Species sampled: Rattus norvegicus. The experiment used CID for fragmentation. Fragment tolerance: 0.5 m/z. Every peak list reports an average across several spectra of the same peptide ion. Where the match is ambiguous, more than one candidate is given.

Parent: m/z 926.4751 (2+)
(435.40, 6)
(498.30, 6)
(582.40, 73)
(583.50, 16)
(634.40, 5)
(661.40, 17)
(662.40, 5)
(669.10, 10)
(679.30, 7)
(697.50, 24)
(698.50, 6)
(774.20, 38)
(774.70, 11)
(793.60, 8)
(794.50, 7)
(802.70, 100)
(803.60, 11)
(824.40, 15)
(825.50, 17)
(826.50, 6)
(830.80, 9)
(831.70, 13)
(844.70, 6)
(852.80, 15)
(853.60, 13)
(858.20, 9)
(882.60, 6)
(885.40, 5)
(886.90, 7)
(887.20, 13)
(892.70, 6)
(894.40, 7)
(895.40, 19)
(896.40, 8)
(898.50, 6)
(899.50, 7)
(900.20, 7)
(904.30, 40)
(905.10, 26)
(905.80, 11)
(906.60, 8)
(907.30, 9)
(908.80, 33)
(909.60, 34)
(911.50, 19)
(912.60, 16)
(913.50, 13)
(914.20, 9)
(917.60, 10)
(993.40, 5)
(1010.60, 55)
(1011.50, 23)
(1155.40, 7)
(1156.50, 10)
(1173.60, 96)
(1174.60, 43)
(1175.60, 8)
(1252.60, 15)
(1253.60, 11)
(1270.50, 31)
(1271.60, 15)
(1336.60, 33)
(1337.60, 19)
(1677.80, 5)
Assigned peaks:
| m/z | ion |
|---|---|
| 435.40 | y(3) |
| 582.40 | y(4) |
| 697.50 | y(5) |
| 825.50 | y(6) |
| 1010.60 | y(8) |
| 1173.60 | y(9) |
| 1336.60 | y(10) |
| 669.10 | y(10)²⁺ |
| 774.20 | y(12)²⁺ |
| 802.70 | y(13)²⁺ |
| 913.50 | b(8) |
| 1270.50 | b(11) |
| 1677.80 | b(14) |
| 793.60 | y(13)-H2O²⁺ |
| 498.30 | b(5)-H2O |
| 661.40 | b(6)-H2O |
| 824.40 | b(7)-H2O |
| 895.40 | b(8)-H2O |
| 1252.60 | b(11)-H2O |
| 885.40 | a(8) |
| 917.60 | parent-H2O²⁺ |
| 583.50 | y(4) M+1 |
| 698.50 | y(5) M+1 |
| 826.50 | y(6) M+1 |
| 896.40 | b(8)-H2O M+1 |
| 1011.50 | y(8) M+1 |
| 1174.60 | y(9) M+1 |
| 1271.60 | b(11) M+1 |
| 1337.60 | y(10) M+1 |
Ranked matches:
- FTGPLYYANKDFFLR, very strong
Formula: C91H126N20O22
Bond coverage: 11 of 14